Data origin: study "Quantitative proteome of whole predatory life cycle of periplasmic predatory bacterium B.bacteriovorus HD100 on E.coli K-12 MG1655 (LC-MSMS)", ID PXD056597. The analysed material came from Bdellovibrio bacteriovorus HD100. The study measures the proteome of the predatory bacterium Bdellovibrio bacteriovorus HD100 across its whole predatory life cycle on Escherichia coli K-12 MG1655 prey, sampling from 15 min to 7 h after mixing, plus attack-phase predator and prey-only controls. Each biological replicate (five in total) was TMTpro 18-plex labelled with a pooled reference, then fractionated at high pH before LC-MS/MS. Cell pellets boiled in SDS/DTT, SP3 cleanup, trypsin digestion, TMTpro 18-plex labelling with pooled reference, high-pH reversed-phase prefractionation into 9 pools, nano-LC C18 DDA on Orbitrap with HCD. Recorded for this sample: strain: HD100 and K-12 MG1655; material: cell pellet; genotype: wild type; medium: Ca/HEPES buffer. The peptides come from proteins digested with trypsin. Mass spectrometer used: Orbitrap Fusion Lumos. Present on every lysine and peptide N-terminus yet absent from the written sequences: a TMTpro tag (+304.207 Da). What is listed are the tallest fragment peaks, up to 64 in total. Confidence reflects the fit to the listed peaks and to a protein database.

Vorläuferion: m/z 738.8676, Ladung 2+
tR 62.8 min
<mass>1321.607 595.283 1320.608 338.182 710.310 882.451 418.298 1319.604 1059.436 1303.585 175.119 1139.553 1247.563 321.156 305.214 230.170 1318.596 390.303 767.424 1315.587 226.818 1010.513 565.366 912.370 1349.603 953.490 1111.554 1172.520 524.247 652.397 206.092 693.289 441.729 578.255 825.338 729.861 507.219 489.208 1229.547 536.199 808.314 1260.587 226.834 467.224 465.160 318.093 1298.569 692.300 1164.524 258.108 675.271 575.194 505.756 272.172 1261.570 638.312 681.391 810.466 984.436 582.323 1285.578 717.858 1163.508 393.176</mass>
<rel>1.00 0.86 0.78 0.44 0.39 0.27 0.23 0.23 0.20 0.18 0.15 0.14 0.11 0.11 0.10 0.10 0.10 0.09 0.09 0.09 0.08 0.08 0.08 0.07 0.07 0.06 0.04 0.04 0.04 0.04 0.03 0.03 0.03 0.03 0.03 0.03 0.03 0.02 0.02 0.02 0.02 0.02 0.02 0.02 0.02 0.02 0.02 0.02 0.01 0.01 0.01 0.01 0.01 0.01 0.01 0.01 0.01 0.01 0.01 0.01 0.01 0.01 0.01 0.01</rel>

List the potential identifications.
LFSDDAGEYR
Estimated probability: 99%

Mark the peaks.
175.119 is y1+, 258.108 is AGE internal, 305.214 is whole tag, 318.093 is SDD internal, 321.156 is y2-NH3+, 338.182 is y2+, 390.303 is a1+, 418.298 is b1+, 465.160 is FSDD internal, 467.224 is y3+, 507.219 is y4-NH3+, 524.247 is y4+, 565.366 is b2+, 578.255 is y5-NH3+, 595.283 is y5+, 652.397 is b3+, 692.300 is y6-H2O+, 693.289 is y6-NH3+, 710.310 is y6+, 729.861 is precursor-H2O++, 767.424 is b4+, 808.314 is y7-NH3+, 825.338 is y7+, 882.451 is b5+, 912.370 is y8+, 953.490 is b6+, 1010.513 is b7+, 1059.436 is y9+, 1111.554 is a8+, 1139.553 is b8+